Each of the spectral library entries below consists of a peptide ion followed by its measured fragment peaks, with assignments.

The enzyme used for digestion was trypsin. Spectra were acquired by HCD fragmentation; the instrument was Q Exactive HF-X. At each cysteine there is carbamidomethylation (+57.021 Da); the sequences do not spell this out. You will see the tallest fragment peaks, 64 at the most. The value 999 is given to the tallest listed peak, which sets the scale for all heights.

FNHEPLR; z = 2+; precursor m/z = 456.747
(101.073 77), (102.057 53) <E immonium>, (104.055 144), (110.073 255) <H immonium>, (120.083 357) <F immonium>,
(129.104 999), (130.089 85), (136.078 134), (147.115 129), (171.078 61),
(175.122 202) <y1>, (183.152 110), (211.148 49), (217.137 844), (239.118 160),
(239.154 189), (245.132 188), (245.172 59), (267.116 68), (286.150 87),
(294.152 53), (300.941 68), (311.139 66), (313.201 53), (323.670 233),
(326.188 277) <y5 2+>, (359.209 59), (360.162 85), (362.223 100), (366.183 48),
(367.178 73), (371.184 227) <a3>, (381.162 57), (383.209 100) <y6 2+>, (385.261 261) <y3>,
(399.183 49) <b3>, (423.210 88), (424.207 259), (436.193 236), (439.240 56),
(441.223 50), (442.246 60), (448.232 156) <p-NH3 2+>, (454.212 121), (488.253 146),
(497.292 135), (500.226 64), (514.306 178) <y4>, (515.337 80), (549.276 92),
(552.250 129), (568.365 433), (586.374 124), (596.361 265), (603.282 595),
(613.384 53), (628.316 75), (646.333 547), (651.369 175) <y5>, (667.282 475),
(724.455 175), (741.363 58), (750.352 562), (814.352 418)
P(correct): 99%

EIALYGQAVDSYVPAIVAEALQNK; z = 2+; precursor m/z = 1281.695
(128.182 42), (136.078 75) <Y immonium>, (185.131 40) <IA internal>, (215.142 50) <a2>, (243.137 100) <b2>,
(261.160 82) <y2>, (277.122 67), (296.165 88) <b3-H2O>, (300.909 49), (300.953 157),
(314.176 308) <b3>, (349.157 89) <YGQ internal>, (371.206 55) <y3-H2O>, (372.192 57) <y3-NH3>, (381.254 98) <VPAI internal>,
(389.219 62) <y3>, (399.266 74) <a4>, (406.213 42), (409.252 128) <b4-H2O>, (420.013 47),
(420.193 56) <YGQA internal>, (427.261 201) <b4>, (477.241 104), (484.289 41), (502.307 111) <y4>,
(519.262 63), (533.278 70), (562.333 72) <a5>, (572.316 84) <b5-H2O>, (573.343 171) <y5>,
(590.326 76) <b5>, (600.379 42), (604.311 41), (617.332 39), (634.294 41),
(652.375 51), (702.386 82) <y6>, (733.361 71), (765.462 55), (773.425 237) <y7>,
(775.408 110) <b7>, (820.392 39), (828.435 118) <b8-H2O>, (845.446 88), (846.446 229) <b8>,
(872.499 198) <y8>, (893.518 42), (927.517 41), (945.511 89) <b9>, (958.531 46) <y18 2+>,
(985.590 46) <y9>, (1029.566 45), (1130.611 45), (1153.672 999) <y11>, (1252.749 248) <y12>,
(1254.730 45), (1415.800 96) <y13>, (1475.696 54), (1502.853 121) <y14>, (1617.864 244) <y15>,
(1619.861 63), (1716.955 149) <y16>, (1787.978 72) <y17>, (1973.055 50) <y19>
P(correct): 99%

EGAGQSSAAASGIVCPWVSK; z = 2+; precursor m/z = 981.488
(120.083 117), (129.104 81) <y1-H2O>, (147.115 82) <y1>, (175.121 71), (186.091 173) <GQ internal>,
(212.105 70), (215.142 89), (234.148 426) <y2>, (240.100 81) <b3-H2O>, (257.128 112) <AGQ internal>,
(258.111 90) <b3>, (269.128 102), (284.143 83) <PW internal>, (288.207 123), (297.125 193) <b4-H2O>,
(300.932 219), (309.186 200), (314.151 214) <GAGQ internal>, (315.133 114) <b4>, (332.161 100),
(333.218 193) <y3>, (383.212 84) <PWV internal>, (425.183 343) <b5-H2O>, (426.170 78) <b5-NH3>, (426.241 107),
(443.194 174) <b5>, (485.206 70), (494.208 113), (495.192 101), (512.218 337) <b6-H2O>,
(513.212 85), (530.230 81) <b6>, (581.237 110), (599.248 69) <b7-H2O>, (616.355 999) <y5>,
(652.277 221), (653.269 79), (670.293 152) <b8-H2O>, (688.301 108) <b8>, (741.328 228) <b9-H2O>,
(742.322 99), (759.347 167), (776.389 545) <y6>, (812.365 122) <b10-H2O>, (830.374 104) <b10>,
(875.457 368) <y7>, (879.933 78) <y18-NH3 2+>, (894.975 102), (899.419 83), (972.482 72) <p-H2O 2+>,
(988.539 95) <y8>, (1045.566 397) <y9>, (1132.597 688) <y10>, (1186.582 70) <b14>, (1203.633 663) <y11>,
(1274.674 577) <y12>, (1304.605 93), (1307.599 579), (1345.713 315) <y13>, (1408.651 190),
(1432.745 294) <y14>, (1479.671 88), (1494.716 85), (1519.778 341) <y15>
P(correct): 99%

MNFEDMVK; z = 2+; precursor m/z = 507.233
(101.073 152), (104.055 999) <M immonium>, (110.074 104), (120.083 363) <F immonium>, (129.068 185),
(129.104 342) <y1-H2O>, (130.088 206) <y1-NH3>, (136.078 103), (143.120 249), (147.115 427) <y1>,
(155.084 71), (157.136 93), (171.115 97), (173.094 69), (175.122 278),
(183.152 185), (185.132 67), (185.168 106), (199.184 96), (201.072 297),
(201.091 73), (211.147 126), (213.163 118), (226.122 107), (228.138 71),
(228.173 82) <y2-H2O>, (229.068 151) <b2-NH3>, (234.128 79), (242.155 73), (243.151 79),
(244.134 68), (246.095 331) <b2>, (246.185 217) <y2>, (261.162 86), (262.121 267),
(277.123 72), (300.917 71), (300.956 90), (303.183 121), (314.121 198),
(376.124 67) <EDM internal>, (377.229 128) <y3>, (385.195 275), (392.151 125) <FED internal>, (395.271 70),
(413.191 255), (416.268 293), (419.370 68), (458.243 150), (459.240 74),
(480.257 70), (484.231 122), (489.168 68), (492.257 173) <y4>, (502.271 327),
(529.357 336), (600.392 862), (621.299 209) <y5>, (637.233 82) <b5>, (699.462 78),
(712.403 83), (768.371 548) <y6>, (865.385 263) <y7-NH3>, (882.417 444) <y7>
P(correct): 99%

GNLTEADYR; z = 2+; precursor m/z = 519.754
(102.057 110) <E immonium>, (120.083 59), (127.053 32), (129.104 94), (130.052 21),
(130.088 40), (136.078 197) <Y immonium>, (147.115 60), (155.048 34) <b2-NH3>, (155.084 19),
(157.099 25), (169.063 22), (169.137 24), (172.074 136) <b2>, (173.132 23),
(175.121 51) <y1>, (187.147 18), (199.111 362), (209.095 37), (215.142 20),
(217.140 24), (226.122 29), (227.106 999), (240.138 47), (244.169 36),
(247.111 75), (261.160 19), (265.122 64), (275.107 68), (276.092 31),
(287.155 18), (293.118 223), (298.109 47), (304.177 19), (310.144 19),
(318.151 20) <y5-H2O 2+>, (323.140 18), (338.140 51), (338.188 175) <y2>, (341.189 26),
(344.697 129), (356.151 21), (362.178 18), (369.146 28), (390.172 463),
(391.170 82), (404.151 34), (411.245 23), (422.163 20), (444.732 49),
(455.269 26), (476.729 74), (491.221 119), (492.269 173), (502.240 24),
(512.249 19), (524.254 54) <y4>, (549.301 22), (591.336 20), (613.297 26),
(653.298 104) <y5>, (688.384 29), (754.348 138) <y6>, (867.425 38) <y7>
P(correct): 99%

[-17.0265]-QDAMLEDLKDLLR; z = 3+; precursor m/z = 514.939
(102.057 119) <E immonium>, (104.055 77) <M immonium>, (120.083 318), (127.089 50), (129.104 999),
(147.115 53), (154.099 41), (159.079 94), (175.095 49), (175.122 275) <y1>,
(183.153 46), (198.090 113), (201.127 67) <DL-CO internal>, (211.148 41), (215.142 73) <LE-CO internal>,
(217.140 65), (226.086 193), (227.069 63) <b2>, (228.138 67), (229.121 46) <DL internal>,
(242.191 76) <LK internal>, (243.137 93) <LE internal>, (245.080 60) <ED internal>, (272.164 62), (288.207 91) <y2>,
(297.124 172), (298.106 118) <b3>, (300.942 104), (314.200 108) <y5-NH3 2+>, (322.712 286) <y5 2+>,
(335.139 59), (353.150 158), (357.218 43) <DLK internal>, (358.166 123) <LED internal>, (379.256 669) <y6 2+>,
(400.172 70), (401.293 346) <y3>, (428.166 353), (429.156 116), (436.771 183) <y7 2+>,
(492.289 140) <y8-H2O 2+>, (496.284 41), (501.292 204) <y8 2+>, (508.609 93), (508.941 108) <p-H2O 3+>,
(513.260 59), (519.300 214), (541.251 311), (557.835 478) <y9 2+>, (571.273 77),
(589.319 44), (623.354 141) <y10 2+>, (644.418 567) <y5>, (658.875 93) <y11 2+>, (670.294 171),
(688.390 42), (723.392 140), (757.503 152) <y6>, (785.324 911), (801.476 45),
(870.454 67), (872.532 188) <y7>, (898.408 119), (1001.580 100) <y8>
P(correct): 99%